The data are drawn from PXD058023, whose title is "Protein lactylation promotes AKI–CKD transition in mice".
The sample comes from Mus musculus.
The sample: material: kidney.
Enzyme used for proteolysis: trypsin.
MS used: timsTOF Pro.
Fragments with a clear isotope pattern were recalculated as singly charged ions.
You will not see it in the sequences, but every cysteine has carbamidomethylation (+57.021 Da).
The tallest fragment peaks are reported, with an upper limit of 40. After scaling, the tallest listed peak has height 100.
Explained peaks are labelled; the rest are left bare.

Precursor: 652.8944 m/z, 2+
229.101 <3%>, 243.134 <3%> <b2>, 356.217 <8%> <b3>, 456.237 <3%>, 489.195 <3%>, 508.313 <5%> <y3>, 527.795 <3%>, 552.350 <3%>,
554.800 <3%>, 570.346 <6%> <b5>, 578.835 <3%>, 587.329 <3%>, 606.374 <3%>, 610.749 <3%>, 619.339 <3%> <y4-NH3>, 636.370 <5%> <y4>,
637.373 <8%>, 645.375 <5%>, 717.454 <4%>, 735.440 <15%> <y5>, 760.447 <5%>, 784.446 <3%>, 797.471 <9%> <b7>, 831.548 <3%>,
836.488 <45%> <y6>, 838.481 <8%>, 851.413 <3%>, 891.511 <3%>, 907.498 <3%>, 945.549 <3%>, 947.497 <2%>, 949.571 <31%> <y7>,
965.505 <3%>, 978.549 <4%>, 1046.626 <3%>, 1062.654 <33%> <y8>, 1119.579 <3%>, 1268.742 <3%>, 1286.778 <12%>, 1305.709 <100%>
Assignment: LEILTVQFK[hydroxyisobutyryl]K, probability 75% or LEILTVQFKK[hydroxyisobutyryl], probability 10%
The doubt is over which residue is modified.
Organism: Mus musculus | Neutral mass: 1303.774 Da